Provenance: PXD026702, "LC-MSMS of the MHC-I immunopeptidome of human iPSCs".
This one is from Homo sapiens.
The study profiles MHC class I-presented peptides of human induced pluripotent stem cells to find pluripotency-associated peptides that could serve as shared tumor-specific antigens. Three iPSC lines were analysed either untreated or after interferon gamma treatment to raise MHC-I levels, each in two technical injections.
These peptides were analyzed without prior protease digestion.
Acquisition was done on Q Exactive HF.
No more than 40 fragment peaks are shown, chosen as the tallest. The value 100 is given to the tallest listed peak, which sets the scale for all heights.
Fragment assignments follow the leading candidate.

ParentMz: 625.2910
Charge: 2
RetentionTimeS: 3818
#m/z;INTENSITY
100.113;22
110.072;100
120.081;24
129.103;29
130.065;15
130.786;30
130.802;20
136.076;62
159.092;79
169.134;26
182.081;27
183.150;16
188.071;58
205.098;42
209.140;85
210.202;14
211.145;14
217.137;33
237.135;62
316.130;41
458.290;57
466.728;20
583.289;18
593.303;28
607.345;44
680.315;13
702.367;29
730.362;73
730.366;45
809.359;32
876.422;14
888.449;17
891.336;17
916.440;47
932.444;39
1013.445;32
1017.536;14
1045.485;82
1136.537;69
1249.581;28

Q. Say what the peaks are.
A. 205.098 -> y1 | 1013.445 -> y7 | 237.135 -> b2 | 593.303 -> b5 | 730.362 -> b6 | 916.440 -> b7 | 1045.485 -> b8 | 316.130 -> y2-H2O | 209.140 -> a2 | 702.367 -> a6 | 888.449 -> a7 | 1249.581 -> precursor | 110.072 -> immonium H | 159.092 -> immonium W

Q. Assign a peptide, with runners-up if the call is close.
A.
1. HVVEQHWEW: 0.99

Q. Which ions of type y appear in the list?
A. y1 and y7.